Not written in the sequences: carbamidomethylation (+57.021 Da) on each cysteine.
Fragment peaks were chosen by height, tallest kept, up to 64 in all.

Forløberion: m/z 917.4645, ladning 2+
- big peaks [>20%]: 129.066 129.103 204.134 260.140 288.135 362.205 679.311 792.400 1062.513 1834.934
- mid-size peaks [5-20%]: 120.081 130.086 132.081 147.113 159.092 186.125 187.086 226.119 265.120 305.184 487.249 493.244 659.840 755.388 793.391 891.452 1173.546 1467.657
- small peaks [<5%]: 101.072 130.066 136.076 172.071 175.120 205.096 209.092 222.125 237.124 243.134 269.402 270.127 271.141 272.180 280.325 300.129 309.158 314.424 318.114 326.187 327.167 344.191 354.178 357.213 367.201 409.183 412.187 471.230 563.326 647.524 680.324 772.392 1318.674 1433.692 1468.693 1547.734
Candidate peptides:
#1 TWIDKQGNVLGEMGTGK (0.99)
Calculated mass: 1832.9091 Da; Cleavages seen: 12 of 16; Protein match: Putative peptidase (ygeY, A0A0B7GUD4); Measured neutral mass: 1832.914 Da; Order taken from the database: T1-W2, K5-Q6, G7-N8, G11-E12
Interpreted peaks: 147.113: y1, 204.134: y2, 305.184: y3, 362.205: y4, 493.244: y5, 679.311: y7, 792.400: y8, 891.452: y9, 1062.513: y11, 1318.674: y13, 659.840: y13^2, 1433.692: y14, 288.135: b2, 772.392: b6, 129.103: y1-H2O, 130.086: y1-NH3, 186.125: y2-H2O, 344.191: y4-H2O, 1173.546: y12-NH3, 270.127: b2-H2O, 260.140: a2, 172.071: internal GN, 271.141: internal GNV, 300.129: internal QGN, 318.114: internal GEM, 357.213: internal IDK, 101.072: Q immonium, 159.092: W immonium

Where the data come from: Recorded for this sample: material: cell pellet. The proteins underwent trypsin digestion. The data come from Q Exactive.